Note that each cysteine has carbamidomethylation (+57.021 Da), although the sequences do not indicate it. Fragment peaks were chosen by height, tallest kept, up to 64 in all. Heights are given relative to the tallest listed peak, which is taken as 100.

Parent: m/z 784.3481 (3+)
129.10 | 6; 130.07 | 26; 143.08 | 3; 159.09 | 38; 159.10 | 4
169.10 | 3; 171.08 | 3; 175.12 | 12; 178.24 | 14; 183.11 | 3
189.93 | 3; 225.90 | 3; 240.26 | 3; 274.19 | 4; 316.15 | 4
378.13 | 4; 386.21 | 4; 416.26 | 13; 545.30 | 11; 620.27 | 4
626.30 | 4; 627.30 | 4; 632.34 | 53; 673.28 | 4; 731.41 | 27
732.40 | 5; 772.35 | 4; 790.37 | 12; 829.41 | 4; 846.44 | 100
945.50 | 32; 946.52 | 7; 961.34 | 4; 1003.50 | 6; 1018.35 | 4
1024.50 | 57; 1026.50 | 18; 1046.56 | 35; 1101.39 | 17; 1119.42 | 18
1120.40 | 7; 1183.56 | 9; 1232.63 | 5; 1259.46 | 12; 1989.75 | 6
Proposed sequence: DKAADDDDDGTWTVDVSEAAVR - 99%
PTMs: none | Molecular formula: C96H147N27O42 | Precursor mass error: +1.2 ppm | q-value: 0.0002 | Observed mass: 2350.022 Da | Residues whose order the peaks leave open: D1-A4
Interpreted peaks:
175.12 y1
274.19 y2
416.26 y4
545.30 y5
632.34 y6
731.41 y7
846.44 y8
945.50 y9
1046.56 y10
1232.63 y11
386.21 b4
961.34 b9
1018.35 b10
1119.42 b11
829.41 y8-NH3
1101.39 b11-H2O
1989.75 b19-NH3
143.08 internal AA
316.15 internal TVD
159.09 immonium W

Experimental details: The study's record names Spodoptera frugiperda and Trichoplusia ni. Sample details: strain: High Five; material: cells; extract: tryptic peptides, high pH reversed-phase prefractionated; method: MaxQuant Andromeda peak list, HCD FTMS. Digested with trypsin. Charge deconvolution was applied to those fragments whose charge was readable.